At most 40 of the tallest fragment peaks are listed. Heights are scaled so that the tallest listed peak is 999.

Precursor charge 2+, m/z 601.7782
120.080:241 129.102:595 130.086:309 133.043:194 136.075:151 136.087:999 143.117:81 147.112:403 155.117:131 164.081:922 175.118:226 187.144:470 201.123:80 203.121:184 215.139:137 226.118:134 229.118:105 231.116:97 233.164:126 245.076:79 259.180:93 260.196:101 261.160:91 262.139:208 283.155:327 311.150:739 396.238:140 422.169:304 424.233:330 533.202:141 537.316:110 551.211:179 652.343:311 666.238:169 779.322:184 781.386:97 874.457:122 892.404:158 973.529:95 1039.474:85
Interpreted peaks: {"y1 +K": 147.112, "y2 +D": 262.139, "y3 +C(+57.02)": 422.169, "y4 +E": 551.211, "y5 +D": 666.238, "y6 +L": 779.322, "y7 +I": 892.404, "y8 +F": 1039.474, "b1 +(+26.02)-H": 164.081, "b2 +F": 311.150, "b3 +I": 424.233, "b4 +L": 537.316, "b5 +D": 652.343, "b6 +E": 781.386, "y1-H2O": 129.102, "y1-NH3": 130.086, "y4-H2O": 533.202, "a1": 136.087, "a2": 283.155, "a3": 396.238, "int LD-CO": 201.123, "int LD": 229.118, "int FI-CO": 233.164, "int DE": 245.076, "int FI": 261.160, "immonium F": 120.080, "immonium C(cam)": 133.043}
Best candidate: (+26.02)-HFILDEC(+57.02)DK (90%)
Monoisotopic mass: 1201.5438 Da; Precursor mass error: -1.6 ppm; Intensity explained: 79%; Cleavages seen: 8 of 8; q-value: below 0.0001; Species: Homo sapiens; Stretches of unproven order: none

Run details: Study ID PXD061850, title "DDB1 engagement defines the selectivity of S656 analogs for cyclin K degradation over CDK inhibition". Organism of origin: Homo sapiens. OCI-AML5 cells treated with DMSO or 8 µM S656 for 5 h, lysed in Triton X-100 buffer, trypsin digested; Q Exactive HF with FAIMS stepping six compensation voltages, m/z 540-661 window; PEAKS X Pro and DEP analysis. The protein sample was treated with trypsin for digestion. Mass spectrometer: Q Exactive HF. Fragmentation method: HCD.